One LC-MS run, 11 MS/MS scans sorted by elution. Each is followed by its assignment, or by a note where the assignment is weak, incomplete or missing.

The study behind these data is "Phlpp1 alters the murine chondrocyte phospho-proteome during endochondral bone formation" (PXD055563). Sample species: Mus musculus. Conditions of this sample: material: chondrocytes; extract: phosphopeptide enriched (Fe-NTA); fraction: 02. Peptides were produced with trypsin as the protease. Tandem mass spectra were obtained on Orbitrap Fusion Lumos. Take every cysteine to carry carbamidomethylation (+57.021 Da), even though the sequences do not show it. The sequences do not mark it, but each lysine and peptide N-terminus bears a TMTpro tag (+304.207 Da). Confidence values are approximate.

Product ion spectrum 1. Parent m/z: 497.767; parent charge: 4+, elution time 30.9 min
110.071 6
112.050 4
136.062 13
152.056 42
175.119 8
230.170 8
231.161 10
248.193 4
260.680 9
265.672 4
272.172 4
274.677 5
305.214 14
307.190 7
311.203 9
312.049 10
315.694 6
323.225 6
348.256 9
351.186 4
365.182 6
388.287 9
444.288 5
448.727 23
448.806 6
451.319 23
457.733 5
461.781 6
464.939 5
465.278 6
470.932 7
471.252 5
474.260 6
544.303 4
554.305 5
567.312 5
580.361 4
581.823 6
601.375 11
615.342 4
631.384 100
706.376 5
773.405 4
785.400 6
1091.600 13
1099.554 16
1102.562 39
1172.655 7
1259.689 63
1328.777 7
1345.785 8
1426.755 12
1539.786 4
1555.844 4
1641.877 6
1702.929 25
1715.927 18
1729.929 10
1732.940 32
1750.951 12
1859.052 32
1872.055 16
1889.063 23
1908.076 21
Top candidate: RST[+79.9663]PAPREEEK (medium, 65%); else RS[+79.9663]TPAPREEEK (very low, 35%)
Same sequence; the site is what is uncertain.
Fragment matches (top candidate): y1+ 451.319 | y2+ 580.361 | y6+ 1091.600 | y7++ 581.823 | y8+ 1259.689 | b1++ 231.161 | b2++ 274.677 | b3++ 365.182 | b2-H2O++ 265.672 | b3-H3PO4+ 631.384 | tag ion 305.214

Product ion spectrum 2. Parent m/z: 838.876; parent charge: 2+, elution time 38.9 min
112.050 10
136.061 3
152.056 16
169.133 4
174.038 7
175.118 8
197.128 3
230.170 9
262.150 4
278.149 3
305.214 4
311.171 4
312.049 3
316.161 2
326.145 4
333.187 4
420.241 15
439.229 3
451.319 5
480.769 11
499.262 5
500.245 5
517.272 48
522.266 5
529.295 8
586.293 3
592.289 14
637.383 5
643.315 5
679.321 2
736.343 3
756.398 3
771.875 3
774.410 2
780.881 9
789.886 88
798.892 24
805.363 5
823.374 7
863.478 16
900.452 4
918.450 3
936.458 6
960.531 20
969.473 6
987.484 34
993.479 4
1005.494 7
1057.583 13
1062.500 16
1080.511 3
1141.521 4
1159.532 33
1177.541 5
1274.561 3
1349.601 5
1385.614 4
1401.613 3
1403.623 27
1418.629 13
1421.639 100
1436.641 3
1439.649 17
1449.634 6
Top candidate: DGDSGSLGS[+79.9663]PSASR (high, 98%)
Fragment matches: y1+ 175.118 | y2+ 262.150 | y3+ 333.187 | y5+ 517.272 | b1+ 420.241 | b3+ 592.289 | b4+ 679.321 | b5+ 736.343 | b6+ 823.374 | b7+ 936.458 | b8+ 993.479 | y3-NH3+ 316.161 | y5-H2O+ 499.262 | y5-NH3+ 500.245 | y6-H3PO4+ 586.293 | y7-H3PO4+ 643.315 | y8-H3PO4+ 756.398 | y10-H3PO4+ 900.452 | y11-H3PO4+ 987.484 | b6-H2O+ 805.363 | b7-H2O+ 918.450 | b9-H3PO4+ 1062.500 | p-H3PO4++ 789.886 | tag ion 305.214

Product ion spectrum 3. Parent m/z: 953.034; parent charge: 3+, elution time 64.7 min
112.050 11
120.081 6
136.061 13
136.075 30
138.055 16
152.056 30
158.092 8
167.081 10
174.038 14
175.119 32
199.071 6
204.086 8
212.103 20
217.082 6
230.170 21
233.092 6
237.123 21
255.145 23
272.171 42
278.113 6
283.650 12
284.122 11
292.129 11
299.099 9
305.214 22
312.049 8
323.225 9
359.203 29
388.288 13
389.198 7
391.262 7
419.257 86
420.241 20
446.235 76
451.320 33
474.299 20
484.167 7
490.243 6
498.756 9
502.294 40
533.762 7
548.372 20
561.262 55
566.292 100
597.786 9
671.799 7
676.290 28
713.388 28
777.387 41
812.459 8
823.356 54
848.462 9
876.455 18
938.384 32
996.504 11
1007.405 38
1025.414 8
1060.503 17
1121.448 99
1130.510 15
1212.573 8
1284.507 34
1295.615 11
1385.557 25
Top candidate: NM[+15.9949]PNVS[+79.9663]DSETYNS[+79.9663]DFDDSSPR (fairly high, 85%); else NM[+15.9949]PNVSDS[+79.9663]ETYNS[+79.9663]DFDDSSPR (very low, 15%)
Same sequence; the site is what is uncertain.
Fragment matches (top candidate): y1+ 175.119 | y2+ 272.171 | y3+ 359.203 | y4+ 446.235 | y5+ 561.262 | y6+ 676.290 | y7+ 823.356 | y8+ 938.384 | b1+ 419.257 | b2+ 566.292 | b4+ 777.387 | b5+ 876.455 | y1-NH3+ 158.092 | y2-NH3+ 255.145 | y9-H3PO4+ 1007.405 | y10-H3PO4+ 1121.448 | y11-H3PO4+ 1284.507 | y12-H3PO4+ 1385.557 | b2-CH4SO+ 502.294 | b4-CH4SO+ 713.388 | b5-CH4SO+ 812.459 | b7-H3PO4+ 1060.503 | a1+ 391.262 | a5+ 848.462 | internal SE-H2O 199.071 | internal PN 212.103 | internal SE 217.082 | internal YN 278.113 | Imm-F 120.081 | Imm-Y 136.075 | tag ion 305.214

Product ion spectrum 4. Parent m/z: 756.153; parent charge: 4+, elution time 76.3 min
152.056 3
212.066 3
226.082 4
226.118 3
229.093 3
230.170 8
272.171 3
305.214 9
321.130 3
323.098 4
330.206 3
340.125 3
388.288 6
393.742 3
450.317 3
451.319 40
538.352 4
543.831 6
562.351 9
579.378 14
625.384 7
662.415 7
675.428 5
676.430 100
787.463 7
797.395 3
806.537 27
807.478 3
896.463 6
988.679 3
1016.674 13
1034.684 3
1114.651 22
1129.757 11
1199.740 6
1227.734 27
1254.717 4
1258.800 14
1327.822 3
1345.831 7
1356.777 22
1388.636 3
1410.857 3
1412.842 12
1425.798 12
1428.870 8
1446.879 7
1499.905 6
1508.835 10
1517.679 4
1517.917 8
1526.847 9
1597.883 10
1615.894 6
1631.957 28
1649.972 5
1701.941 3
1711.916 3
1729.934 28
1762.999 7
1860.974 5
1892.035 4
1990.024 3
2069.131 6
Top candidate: KS[+79.9663]PLIESTANMENNQPQK (high, 99%)
Fragment matches: y1+ 451.319 | y2+ 579.378 | y3+ 676.430 | b4+ 1114.651 | b5+ 1227.734 | b6+ 1356.777 | b9+ 1615.894 | b10+ 1729.934 | b11+ 1860.974 | b12+ 1990.024 | y2-NH3+ 562.351 | y3-NH3++ 330.206 | y4-NH3+ 787.463 | b2-H3PO4+ 806.537 | b4-H3PO4+ 1016.674 | b5-H3PO4+ 1129.757 | b6-H3PO4+ 1258.800 | b7-H3PO4+ 1345.831 | b7-H2O+ 1425.798 | b8-H3PO4+ 1446.879 | b8-H2O+ 1526.847 | b9-H3PO4+ 1517.917 | b9-H2O+ 1597.883 | b10-H3PO4+ 1631.957 | b10-H2O+ 1711.916 | b11-H3PO4+ 1762.999 | b12-H3PO4+ 1892.035 | a5+ 1199.740 | a10+ 1701.941 | internal QP 226.118 | internal NN 229.093 | tag ion 305.214

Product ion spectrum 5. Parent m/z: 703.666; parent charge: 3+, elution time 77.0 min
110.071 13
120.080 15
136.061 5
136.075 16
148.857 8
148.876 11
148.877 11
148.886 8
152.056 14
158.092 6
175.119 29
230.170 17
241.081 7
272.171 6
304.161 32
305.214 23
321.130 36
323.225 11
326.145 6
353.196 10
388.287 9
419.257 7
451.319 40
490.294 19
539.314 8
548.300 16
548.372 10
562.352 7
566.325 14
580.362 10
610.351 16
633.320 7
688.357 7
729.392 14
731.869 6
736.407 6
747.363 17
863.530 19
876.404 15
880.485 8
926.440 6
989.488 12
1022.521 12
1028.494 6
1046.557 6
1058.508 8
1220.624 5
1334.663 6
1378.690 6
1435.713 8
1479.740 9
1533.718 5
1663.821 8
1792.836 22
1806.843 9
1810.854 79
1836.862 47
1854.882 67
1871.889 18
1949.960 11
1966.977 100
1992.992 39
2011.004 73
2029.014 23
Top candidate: ERDFTS[+79.9663]LENTVEER (fairly high, 85%); else ERDFT[+79.9663]SLENTVEER (very low, 15%)
Same sequence; the site is what is uncertain.
Fragment matches (top candidate): y1+ 175.119 | y2+ 304.161 | y5+ 633.320 | y6+ 747.363 | y7+ 876.404 | y8+ 989.488 | b3++ 353.196 | y1-NH3+ 158.092 | y9-H3PO4+ 1058.508 | b3-NH3+ 688.357 | b6-H3PO4+ 1022.521 | b9-H3PO4+ 1378.690 | b10-H3PO4+ 1479.740 | Imm-F 120.080 | tag ion 305.214

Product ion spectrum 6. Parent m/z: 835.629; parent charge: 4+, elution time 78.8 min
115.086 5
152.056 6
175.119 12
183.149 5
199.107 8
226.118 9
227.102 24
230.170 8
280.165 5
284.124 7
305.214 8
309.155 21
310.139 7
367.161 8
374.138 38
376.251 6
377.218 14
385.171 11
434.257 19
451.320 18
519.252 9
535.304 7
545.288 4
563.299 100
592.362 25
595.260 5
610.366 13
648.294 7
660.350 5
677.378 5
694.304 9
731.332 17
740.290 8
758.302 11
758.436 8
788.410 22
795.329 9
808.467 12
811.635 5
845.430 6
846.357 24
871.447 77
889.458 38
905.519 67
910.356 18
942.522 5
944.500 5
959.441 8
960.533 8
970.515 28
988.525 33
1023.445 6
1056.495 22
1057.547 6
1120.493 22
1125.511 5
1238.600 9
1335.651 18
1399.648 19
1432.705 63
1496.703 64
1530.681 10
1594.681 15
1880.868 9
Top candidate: EEPQTVPEM[+15.9949]PGETPPLS[+79.9663]PIDM[+15.9949]ESQER (high, 99%)
Fragment matches: y1+ 175.119 | y4+ 519.252 | y5+ 648.294 | y6+ 795.329 | y7+ 910.356 | y8+ 1023.445 | y9+ 1120.493 | y13+ 1594.681 | b1+ 434.257 | b2+ 563.299 | b3+ 660.350 | b4+ 788.410 | b5+ 889.458 | b6+ 988.525 | y6-CH4SO+ 731.332 | y7-CH4SO+ 846.357 | y8-CH4SO+ 959.441 | y9-CH4SO+ 1056.495 | y10-H3PO4++ 595.260 | y12-H3PO4+ 1399.648 | y13-H3PO4+ 1496.703 | y13-CH4SO+ 1530.681 | y17-H3PO4+ 1880.868 | b2-H2O+ 545.288 | b5-H2O+ 871.447 | b6-H2O+ 970.515 | a2+ 535.304 | a6+ 960.533 | internal TP 199.107 | internal PQ 226.118 | internal EP 227.102 | internal PGE 284.124 | internal PEM[+15.9949] 374.138 | internal PGET 385.171 | tag ion 305.214

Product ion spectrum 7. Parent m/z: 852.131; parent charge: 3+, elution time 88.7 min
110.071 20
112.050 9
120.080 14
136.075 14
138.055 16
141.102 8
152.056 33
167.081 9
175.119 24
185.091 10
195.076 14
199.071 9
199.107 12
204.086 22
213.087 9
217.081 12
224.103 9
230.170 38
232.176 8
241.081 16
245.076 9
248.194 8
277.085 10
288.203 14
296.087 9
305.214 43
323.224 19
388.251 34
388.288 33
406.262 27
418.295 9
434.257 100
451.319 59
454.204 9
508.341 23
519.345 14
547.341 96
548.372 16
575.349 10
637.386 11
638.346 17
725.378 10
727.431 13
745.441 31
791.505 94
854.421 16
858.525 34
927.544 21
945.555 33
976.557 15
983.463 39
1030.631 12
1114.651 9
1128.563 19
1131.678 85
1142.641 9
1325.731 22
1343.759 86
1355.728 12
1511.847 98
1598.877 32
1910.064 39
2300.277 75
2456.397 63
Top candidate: ELPTLSPAPDTGLS[+79.9663]PSKR (high, 99%)
Fragment matches: y1+ 175.119 | y4+ 791.505 | b1+ 434.257 | b2+ 547.341 | b4+ 745.441 | b5+ 858.525 | b6+ 945.555 | b10+ 1325.731 | y7-H3PO4+ 1030.631 | y8-H3PO4+ 1131.678 | y10-H3PO4+ 1343.759 | y12-H3PO4+ 1511.847 | y13-H3PO4+ 1598.877 | y16-H3PO4+ 1910.064 | b4-H2O+ 727.431 | b6-H2O+ 927.544 | a1+ 406.262 | a2+ 519.345 | internal SP-H2O 167.081 | internal SP 185.091 | internal DT-H2O 199.071 | internal PT 199.107 | internal PD 213.087 | internal DT 217.081 | tag ion 305.214

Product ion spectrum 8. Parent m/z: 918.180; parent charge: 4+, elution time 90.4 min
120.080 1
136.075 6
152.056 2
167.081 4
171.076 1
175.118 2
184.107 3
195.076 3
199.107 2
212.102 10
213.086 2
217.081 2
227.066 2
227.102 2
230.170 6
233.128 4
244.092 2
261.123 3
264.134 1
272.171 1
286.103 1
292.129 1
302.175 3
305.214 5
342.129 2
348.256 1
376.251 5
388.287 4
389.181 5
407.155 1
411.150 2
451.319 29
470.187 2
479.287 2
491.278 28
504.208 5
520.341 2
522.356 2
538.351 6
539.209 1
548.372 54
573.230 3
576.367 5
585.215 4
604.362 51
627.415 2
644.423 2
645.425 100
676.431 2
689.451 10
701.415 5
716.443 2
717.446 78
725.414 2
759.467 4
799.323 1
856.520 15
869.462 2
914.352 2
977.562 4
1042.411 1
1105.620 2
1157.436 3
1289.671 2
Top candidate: ADLIPYQDS[+79.9663]PEDQDYSSTSSETPNPPK (low, 60%); else ADLIPYQDSPEDQDYSS[+79.9663]TSSETPNPPK (very low, 5%); else ADLIPYQDSPEDQDYSSTS[+79.9663]SETPNPPK (very low, 5%); else ADLIPYQDSPEDQDYS[+79.9663]STSSETPNPPK (very low, 5%)
Same sequence; the site is what is uncertain.
Fragment matches (top candidate): y1+ 451.319 | y2+ 548.372 | y3+ 645.425 | y4+ 759.467 | y5+ 856.520 | y6++ 479.287 | b1+ 376.251 | b2+ 491.278 | b3+ 604.362 | b4+ 717.446 | b6+ 977.562 | b7+ 1105.620 | y3-H2O+ 627.415 | b9-H3PO4+ 1289.671 | a1+ 348.256 | a3+ 576.367 | a4+ 689.451 | internal PN-CO 184.107 | internal TP 199.107 | internal PN 212.102 | internal SE 217.081 | internal PE 227.102 | internal PY-CO 233.128 | internal QD 244.092 | internal PY 261.123 | internal YQ-CO 264.134 | internal YQ 292.129 | internal PED 342.129 | internal PYQ 389.181 | internal YQD 407.155 | internal PEDQ 470.187 | internal PYQD 504.208 | internal PEDQD 585.215 | Imm-Y 136.075 | tag ion 305.214

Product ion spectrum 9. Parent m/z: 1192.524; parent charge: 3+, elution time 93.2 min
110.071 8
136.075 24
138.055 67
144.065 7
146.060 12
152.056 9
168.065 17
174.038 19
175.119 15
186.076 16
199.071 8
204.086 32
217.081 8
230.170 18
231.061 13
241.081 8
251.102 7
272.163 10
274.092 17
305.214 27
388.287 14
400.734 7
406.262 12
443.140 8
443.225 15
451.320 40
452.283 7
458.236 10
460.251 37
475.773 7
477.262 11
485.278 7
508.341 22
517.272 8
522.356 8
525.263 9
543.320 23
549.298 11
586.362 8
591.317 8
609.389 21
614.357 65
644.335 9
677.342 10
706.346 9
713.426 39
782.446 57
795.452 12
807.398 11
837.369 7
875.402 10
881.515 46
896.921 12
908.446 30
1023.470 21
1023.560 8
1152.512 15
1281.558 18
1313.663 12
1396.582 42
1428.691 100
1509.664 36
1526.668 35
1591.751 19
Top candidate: THAVSVS[+79.9663]ETDDYAEIIDEEDTYTM[+15.9949]PSTR (medium, 70%); else THAVS[+79.9663]VSETDDYAEIIDEEDTYTM[+15.9949]PSTR (very low, 15%)
Same sequence; the site is what is uncertain.
Fragment matches (top candidate): y1+ 175.119 | y4+ 460.251 | b1+ 406.262 | b2+ 543.320 | b2++ 272.163 | b3+ 614.357 | b4+ 713.426 | b5++ 400.734 | b11+ 1526.668 | y4-NH3+ 443.225 | y6-CH4SO+ 644.335 | y7-CH4SO+ 807.398 | y8-CH4SO+ 908.446 | y9-CH4SO+ 1023.470 | y10-CH4SO+ 1152.512 | y11-CH4SO+ 1281.558 | y12-CH4SO+ 1396.582 | b5-H2O+ 782.446 | b6-H2O+ 881.515 | b8-H3PO4++ 549.298 | b10-H3PO4+ 1313.663 | b11-H3PO4+ 1428.691 | b12-H3PO4+ 1591.751 | b24-H3PO4++ 1509.664 | a3+ 586.362 | internal TD-H2O 199.071 | internal TD 217.081 | internal DD 231.061 | Imm-H 110.071 | Imm-Y 136.075 | tag ion 305.214

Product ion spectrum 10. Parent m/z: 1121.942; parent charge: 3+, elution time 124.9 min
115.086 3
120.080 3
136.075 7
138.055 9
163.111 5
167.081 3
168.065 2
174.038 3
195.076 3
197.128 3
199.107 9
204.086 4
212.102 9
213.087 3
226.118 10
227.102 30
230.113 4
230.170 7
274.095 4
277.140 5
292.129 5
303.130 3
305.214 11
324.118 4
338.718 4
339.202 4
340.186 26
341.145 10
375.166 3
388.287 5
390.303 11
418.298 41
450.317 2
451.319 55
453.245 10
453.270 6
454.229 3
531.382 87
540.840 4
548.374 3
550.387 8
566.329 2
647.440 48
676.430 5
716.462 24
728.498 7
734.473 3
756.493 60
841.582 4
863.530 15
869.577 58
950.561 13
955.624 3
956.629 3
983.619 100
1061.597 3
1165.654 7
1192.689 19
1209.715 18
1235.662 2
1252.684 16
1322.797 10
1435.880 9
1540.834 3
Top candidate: ILPQINPELLYQTSVSSQSFS[+79.9663]PVK (high, 98%)
Fragment matches: y1+ 451.319 | y2+ 550.387 | y3+ 647.440 | b1+ 418.298 | b2+ 531.382 | b4+ 756.493 | b5+ 869.577 | b6+ 983.619 | b8+ 1209.715 | b9+ 1322.797 | b10+ 1435.880 | y4-H3PO4+ 716.462 | y5-H3PO4+ 863.530 | y6-H3PO4+ 950.561 | y8-H3PO4+ 1165.654 | y9-H3PO4+ 1252.684 | b8-NH3+ 1192.689 | a1+ 390.303 | a4+ 728.498 | a5+ 841.582 | a6+ 955.624 | internal PV 197.128 | internal PE-CO 199.107 | internal NP 212.102 | internal PQ 226.118 | internal PE 227.102 | internal QT 230.113 | internal YQ 292.129 | internal SSQ 303.130 | internal LPQ 339.202 | internal PEL 340.186 | internal NPE 341.145 | internal PQIN 453.245 | internal PELL 453.270 | internal INPE 454.229 | Imm-F 120.080 | Imm-Y 136.075 | tag ion 305.214 | a6+ M+1 956.629

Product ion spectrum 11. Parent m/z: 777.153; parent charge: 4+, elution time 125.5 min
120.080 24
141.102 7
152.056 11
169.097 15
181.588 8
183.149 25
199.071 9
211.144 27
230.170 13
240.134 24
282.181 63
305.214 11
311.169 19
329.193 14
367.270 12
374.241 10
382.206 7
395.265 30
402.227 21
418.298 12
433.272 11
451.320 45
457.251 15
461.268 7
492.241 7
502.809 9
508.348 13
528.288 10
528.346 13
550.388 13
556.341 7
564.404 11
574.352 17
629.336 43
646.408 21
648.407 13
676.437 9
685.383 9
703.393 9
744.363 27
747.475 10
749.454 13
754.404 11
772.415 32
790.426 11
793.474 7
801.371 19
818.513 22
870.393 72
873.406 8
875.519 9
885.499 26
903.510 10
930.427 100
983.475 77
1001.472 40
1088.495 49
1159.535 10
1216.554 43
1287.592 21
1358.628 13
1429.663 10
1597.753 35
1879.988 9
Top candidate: S[+79.9663]SLESIPLALLPAAAAGASAGEDTAGAGPR (medium, 70%); else SS[+79.9663]LESIPLALLPAAAAGASAGEDTAGAGPR (very low, 25%)
Same sequence; the site is what is uncertain.
Fragment matches (top candidate): y3+ 329.193 | y5+ 457.251 | y6+ 528.288 | y7+ 629.336 | y8+ 744.363 | y9+ 873.406 | y10+ 930.427 | y12+ 1088.495 | y13+ 1159.535 | y14+ 1216.554 | y15+ 1287.592 | y16+ 1358.628 | y17+ 1429.663 | y19+ 1597.753 | b4+ 801.371 | b2-H3PO4+ 461.268 | b3-H3PO4+ 574.352 | b4-H3PO4+ 703.393 | b5-H3PO4+ 790.426 | b5-H2O+ 870.393 | b6-H3PO4+ 903.510 | b6-H2O+ 983.475 | internal PA-CO 141.102 | internal PA 169.097 | internal IP-CO 183.149 | internal IP 211.144 | internal PAA 240.134 | internal PLA 282.181 | internal PAAA 311.169 | internal PAAAA 382.206 | internal IPLA 395.265 | internal PLALL 508.348 | tag ion 305.214